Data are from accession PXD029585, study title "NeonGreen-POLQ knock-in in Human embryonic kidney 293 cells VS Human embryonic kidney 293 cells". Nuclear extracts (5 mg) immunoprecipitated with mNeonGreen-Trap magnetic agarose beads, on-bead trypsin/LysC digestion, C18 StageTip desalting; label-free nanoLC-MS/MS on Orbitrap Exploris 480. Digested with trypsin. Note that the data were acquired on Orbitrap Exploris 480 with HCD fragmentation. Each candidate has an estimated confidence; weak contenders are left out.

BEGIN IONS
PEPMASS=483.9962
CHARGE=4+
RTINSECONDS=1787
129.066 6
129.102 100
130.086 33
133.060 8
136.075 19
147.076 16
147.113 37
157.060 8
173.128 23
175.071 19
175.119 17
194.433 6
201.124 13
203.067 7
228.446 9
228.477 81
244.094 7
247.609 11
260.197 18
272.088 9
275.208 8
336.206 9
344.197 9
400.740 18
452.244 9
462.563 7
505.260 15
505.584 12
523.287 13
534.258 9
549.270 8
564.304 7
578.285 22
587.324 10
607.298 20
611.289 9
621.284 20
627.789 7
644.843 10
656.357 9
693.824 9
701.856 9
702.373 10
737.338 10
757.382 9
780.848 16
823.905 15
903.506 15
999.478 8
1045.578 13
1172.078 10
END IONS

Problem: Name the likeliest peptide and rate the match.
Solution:
  LSSDQNDKAASAAREELK 0.99

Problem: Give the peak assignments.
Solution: y1 147.113, y2 260.197, y8 903.506, y8²⁺ 452.244, y10 1045.578, y10²⁺ 523.287, y11²⁺ 587.324, y12²⁺ 644.843, y13²⁺ 701.856, y15³⁺ 549.270, y16³⁺ 578.285, y17³⁺ 607.298, b2 201.124, y1-H2O 129.102, y1-NH3 130.086, y14-NH3²⁺ 757.382, b13-H2O²⁺ 621.284, a2 173.128

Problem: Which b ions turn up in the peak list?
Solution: b2.

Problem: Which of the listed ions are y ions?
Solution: y1, y2, y8, y10, y11, y12, y13, y15, y16 and y17.